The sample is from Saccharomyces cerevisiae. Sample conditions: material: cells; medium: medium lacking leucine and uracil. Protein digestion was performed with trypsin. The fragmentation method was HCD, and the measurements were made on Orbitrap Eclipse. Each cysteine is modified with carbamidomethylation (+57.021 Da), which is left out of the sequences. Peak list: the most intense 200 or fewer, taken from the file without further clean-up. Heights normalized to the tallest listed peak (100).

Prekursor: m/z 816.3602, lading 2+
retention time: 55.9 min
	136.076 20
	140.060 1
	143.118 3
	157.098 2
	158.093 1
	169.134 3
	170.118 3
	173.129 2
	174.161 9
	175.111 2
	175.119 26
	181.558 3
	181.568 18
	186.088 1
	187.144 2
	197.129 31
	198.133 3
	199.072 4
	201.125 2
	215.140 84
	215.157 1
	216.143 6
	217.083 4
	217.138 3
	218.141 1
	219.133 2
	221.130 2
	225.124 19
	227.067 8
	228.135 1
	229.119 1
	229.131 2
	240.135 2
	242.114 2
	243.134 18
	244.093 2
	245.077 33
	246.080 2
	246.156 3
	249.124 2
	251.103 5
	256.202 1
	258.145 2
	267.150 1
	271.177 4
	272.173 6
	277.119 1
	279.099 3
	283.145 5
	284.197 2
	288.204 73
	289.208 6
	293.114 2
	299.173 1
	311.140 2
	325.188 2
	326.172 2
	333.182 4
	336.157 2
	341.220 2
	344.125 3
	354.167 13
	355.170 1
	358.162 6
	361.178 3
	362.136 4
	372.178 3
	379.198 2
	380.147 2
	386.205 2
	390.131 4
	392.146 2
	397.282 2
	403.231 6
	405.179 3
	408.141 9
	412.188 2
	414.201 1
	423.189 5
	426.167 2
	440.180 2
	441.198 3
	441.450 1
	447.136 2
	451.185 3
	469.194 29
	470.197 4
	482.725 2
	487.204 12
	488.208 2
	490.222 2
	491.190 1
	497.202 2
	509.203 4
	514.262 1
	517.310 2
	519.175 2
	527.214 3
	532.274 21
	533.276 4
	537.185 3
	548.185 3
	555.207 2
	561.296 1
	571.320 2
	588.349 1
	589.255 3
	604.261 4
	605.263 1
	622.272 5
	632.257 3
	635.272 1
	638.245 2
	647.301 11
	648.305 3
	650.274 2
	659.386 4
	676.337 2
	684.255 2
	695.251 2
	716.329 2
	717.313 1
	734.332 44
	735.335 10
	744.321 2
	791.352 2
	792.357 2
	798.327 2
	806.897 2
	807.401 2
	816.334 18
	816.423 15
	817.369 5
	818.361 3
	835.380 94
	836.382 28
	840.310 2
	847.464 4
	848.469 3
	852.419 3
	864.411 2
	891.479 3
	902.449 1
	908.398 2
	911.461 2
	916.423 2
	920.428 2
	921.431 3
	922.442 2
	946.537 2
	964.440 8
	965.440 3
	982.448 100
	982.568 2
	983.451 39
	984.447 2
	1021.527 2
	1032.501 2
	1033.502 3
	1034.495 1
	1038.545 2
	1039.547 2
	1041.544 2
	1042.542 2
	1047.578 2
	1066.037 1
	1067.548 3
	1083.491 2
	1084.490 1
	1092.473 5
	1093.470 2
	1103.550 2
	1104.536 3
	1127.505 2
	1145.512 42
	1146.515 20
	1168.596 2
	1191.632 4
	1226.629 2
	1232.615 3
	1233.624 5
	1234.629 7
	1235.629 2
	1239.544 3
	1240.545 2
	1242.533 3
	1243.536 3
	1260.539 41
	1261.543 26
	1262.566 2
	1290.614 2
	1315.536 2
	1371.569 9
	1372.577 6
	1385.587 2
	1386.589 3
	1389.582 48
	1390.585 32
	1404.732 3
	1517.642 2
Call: EIEDYFTSDEDIR (prob. 99%)
Formula: C70H102N16O29 | Theoretical neutral mass: 1630.6999 Da | Cleavages seen: 11 of 12 | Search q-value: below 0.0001 | Source protein: E3 ubiquitin-protein ligase listerin (RKR1, Q04781) | Organism: Saccharomyces cerevisiae | Precursor neutral mass: 1630.706 Da | Order not shown by the fragments: E1-I2
Explained peaks: y1 at 175.12; y2 at 288.20; y3 at 403.23; y4 at 532.27; y5 at 647.30; y6 at 734.33; y7 at 835.38; y8 at 982.45; y9 at 1145.51; y10 at 1260.54; y11 at 1389.58; b2 at 243.13; b3 at 372.18; b4 at 487.20; b5 at 650.27; y1-NH3 at 158.09; y2-NH3 at 271.18; y3-NH3 at 386.21; y4-H2O at 514.26; y6-H2O at 716.33; y6-NH3 at 717.31; y7-NH3 at 818.36; y8-H2O at 964.44; y8-H2O²⁺ at 482.73; y9-H2O at 1127.51; y10-H2O at 1242.53; y11-H2O at 1371.57; b2-H2O at 225.12; b3-H2O at 354.17; b4-H2O at 469.19; b5-H2O at 632.26; a2 at 215.14; a5 at 622.27; int. DI-CO at 201.13; int. ED-CO at 217.08; int. FT-CO at 221.13; int. ED-H2O at 227.07; int. DI at 229.12; int. ED at 245.08; int. FT at 249.12; int. DY-CO at 251.10; int. DY at 279.10; int. YF-CO at 283.15; int. YF at 311.14; int. FTS at 336.16; int. IED at 358.16; int. EDY-H2O at 390.13; int. EDY at 408.14; int. YFT at 412.19; int. DYF at 426.17; int. SDED at 447.14; int. FTSD at 451.19; int. DYFT at 527.21; int. EDYF at 555.21; immonium Y at 136.08; a2 M+1 at 216.14; int. ED M+1 at 246.08; y2 M+1 at 289.21; b3-H2O M+1 at 355.17; b4-H2O M+1 at 470.20; b4 M+1 at 488.21; y4 M+1 at 533.28; y5 M+1 at 648.31; y6 M+1 at 735.34; y7 M+1 at 836.38; y8-H2O M+1 at 965.44; y8 M+1 at 983.45; y8 M+2 at 984.45; y9 M+1 at 1146.52; y10-H2O M+1 at 1243.54; y10 M+1 at 1261.54; y11-H2O M+1 at 1372.58; y11 M+1 at 1390.59